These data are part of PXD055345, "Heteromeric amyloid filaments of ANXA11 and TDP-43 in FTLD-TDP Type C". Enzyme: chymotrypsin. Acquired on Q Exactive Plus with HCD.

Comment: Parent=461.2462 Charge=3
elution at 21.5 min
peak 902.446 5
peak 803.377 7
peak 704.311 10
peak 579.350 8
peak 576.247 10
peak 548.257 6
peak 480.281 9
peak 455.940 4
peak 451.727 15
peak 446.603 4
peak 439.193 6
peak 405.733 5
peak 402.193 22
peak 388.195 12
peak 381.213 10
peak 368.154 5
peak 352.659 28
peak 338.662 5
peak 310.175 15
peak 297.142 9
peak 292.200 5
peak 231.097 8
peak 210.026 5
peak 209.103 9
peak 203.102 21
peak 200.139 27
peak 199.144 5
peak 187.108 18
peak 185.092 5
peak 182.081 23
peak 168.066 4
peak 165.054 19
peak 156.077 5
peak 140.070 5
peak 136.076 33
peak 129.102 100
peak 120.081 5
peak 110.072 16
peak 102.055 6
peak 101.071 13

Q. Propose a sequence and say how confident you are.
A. TEHAHQVVVAKY (0.99)

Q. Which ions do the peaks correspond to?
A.
101.071	immonium Q
102.055	immonium E
110.072	immonium H
136.076	immonium Y
182.081	y1
199.144	internal-VV
200.139	internal-AK
203.102	a2
209.103	internal-HA
231.097	b2
310.175	y2
352.659	b6 2+
368.154	b3
381.213	y3
402.193	b7 2+
439.193	b4
451.727	b8 2+
480.281	y4
548.257	a5
576.247	b5
579.350	y5
704.311	b6
803.377	b7
902.446	b8

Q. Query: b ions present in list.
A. b2, b3, b4, b5, b6, b7 and b8.